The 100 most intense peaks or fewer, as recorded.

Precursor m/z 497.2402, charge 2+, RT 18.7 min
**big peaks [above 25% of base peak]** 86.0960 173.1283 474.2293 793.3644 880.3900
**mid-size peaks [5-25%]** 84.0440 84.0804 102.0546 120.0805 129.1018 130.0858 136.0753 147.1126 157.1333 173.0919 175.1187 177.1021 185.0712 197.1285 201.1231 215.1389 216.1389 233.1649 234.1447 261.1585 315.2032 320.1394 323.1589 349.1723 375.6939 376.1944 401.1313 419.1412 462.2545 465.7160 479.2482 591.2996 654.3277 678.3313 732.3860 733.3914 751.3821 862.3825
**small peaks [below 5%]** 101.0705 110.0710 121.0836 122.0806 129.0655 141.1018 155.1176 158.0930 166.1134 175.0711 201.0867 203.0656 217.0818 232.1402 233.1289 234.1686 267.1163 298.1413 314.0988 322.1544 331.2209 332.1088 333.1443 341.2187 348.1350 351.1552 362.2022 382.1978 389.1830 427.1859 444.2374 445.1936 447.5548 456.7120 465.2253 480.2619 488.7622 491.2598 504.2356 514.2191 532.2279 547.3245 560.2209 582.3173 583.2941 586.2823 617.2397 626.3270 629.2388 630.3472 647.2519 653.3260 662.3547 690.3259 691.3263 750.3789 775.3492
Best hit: ISDSELDSK
ID confidence: confident, 99%
Formula: C40H68N10O19
Taxon: Pisum sativum
Residues whose order the peaks leave open: none
Fragment annotation:
84.0440 → Imm-E-H2O
84.0804 → Imm-K-NH3
86.0960 → Imm-L/I
102.0546 → Imm-E
129.1018 → y1-H2O
130.0858 → y1-NH3
147.1126 → y1
173.1283 → a2
175.0711 → internal SD-CO
201.1231 → b2
203.0656 → internal SD
217.0818 → internal SE
234.1447 → y2
298.1413 → b3-H2O
314.0988 → internal DSE-H2O
332.1088 → internal DSE
349.1723 → y3
419.1412 → internal SDSE
445.1936 → internal DSEL
462.2545 → y4
514.2191 → b5-H2O
532.2279 → b5
591.2996 → y5
678.3313 → y6
775.3492 → y7-H2O
793.3644 → y7
862.3825 → y8-H2O
880.3900 → y8

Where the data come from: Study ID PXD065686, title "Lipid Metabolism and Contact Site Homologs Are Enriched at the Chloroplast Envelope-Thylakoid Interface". Organism of origin: Lathyrus oleraceus. Sample conditions: material: chloroplast membrane fraction; extract: sucrose gradient membrane fraction, in-gel tryptic digest. The protease used was trypsin. For these measurements the instrument was Orbitrap Eclipse.